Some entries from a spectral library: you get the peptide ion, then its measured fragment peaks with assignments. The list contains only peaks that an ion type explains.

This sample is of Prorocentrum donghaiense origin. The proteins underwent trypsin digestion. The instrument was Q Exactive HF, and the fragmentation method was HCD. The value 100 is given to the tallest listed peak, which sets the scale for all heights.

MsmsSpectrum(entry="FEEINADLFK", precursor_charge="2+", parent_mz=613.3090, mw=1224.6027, ions=[(102.055, 8, "E immonium"), (120.081, 100, "F immonium"), (129.102, 5, "y1-H2O"), (130.086, 5, "y1-NH3"), (147.112, 9, "y1"), (228.133, 1, "int. IN"), (229.117, 1, "int. DL"), (249.123, 46, "a2"), (259.090, 2, "int. EE"), (276.168, 1, "y2-H2O"), (277.118, 26, "b2"), (294.180, 7, "y2"), (301.113, 7, "int. NAD"), (406.161, 7, "b3"), (407.264, 6, "y3"), (414.195, 5, "int. INAD"), (522.293, 5, "y4"), (593.326, 4, "y5"), (690.347, 2, "y6-NH3"), (707.369, 11, "y6"), (820.450, 5, "y7"), (931.477, 2, "y8-H2O"), (949.495, 12, "y8")])
Certainty: secure